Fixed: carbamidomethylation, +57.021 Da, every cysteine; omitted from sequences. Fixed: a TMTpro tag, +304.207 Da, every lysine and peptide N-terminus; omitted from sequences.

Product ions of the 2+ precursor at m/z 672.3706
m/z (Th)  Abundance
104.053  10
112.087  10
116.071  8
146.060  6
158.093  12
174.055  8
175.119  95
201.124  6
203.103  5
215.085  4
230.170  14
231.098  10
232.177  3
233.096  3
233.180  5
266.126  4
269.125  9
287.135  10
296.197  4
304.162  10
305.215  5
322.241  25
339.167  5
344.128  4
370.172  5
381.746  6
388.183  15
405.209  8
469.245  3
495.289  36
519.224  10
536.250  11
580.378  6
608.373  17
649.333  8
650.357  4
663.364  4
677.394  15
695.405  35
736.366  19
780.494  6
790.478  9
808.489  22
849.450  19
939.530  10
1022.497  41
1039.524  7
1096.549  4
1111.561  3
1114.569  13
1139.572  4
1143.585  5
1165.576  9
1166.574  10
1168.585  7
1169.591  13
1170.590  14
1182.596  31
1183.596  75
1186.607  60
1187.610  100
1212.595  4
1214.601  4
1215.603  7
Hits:
1) W[Trp->Kynurenin]ISIMTER - 0.90
PTMs: oxidation to kynurenine on W1
Monoisotopic mass: 1342.7240 Da
Cleavages seen: 7 of 7
Fragment matches:
mz,ion
175.119,y1+
495.289,b1+
695.405,b3+
808.489,b4+
736.366,y6+
849.450,y7+
608.373,b2+
677.394,b3-H2O+
388.183,y3-NH3+
158.093,y1-NH3+
536.250,y4+
112.087,R-NH3 immonium
104.053,M immonium
304.162,y2+
287.135,y2-NH3+
939.530,b5+
519.224,y4-NH3+
790.478,b4-H2O+
405.209,y3+
649.333,y5+
780.494,a4+
580.378,a2+
305.215,tag ion
663.364,p-H2O++

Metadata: Cells lysed in strong lysis buffer, trypsin digestion, TMT labelling, glycopeptide enrichment with phenylboronic acid beads (glyco proteome), off-line pre-fractionation, nano-LC-MS/MS on Orbitrap (Q Exactive Plus / Exploris 480). Peptides were produced with trypsin as the protease. Fragmentation | HCD.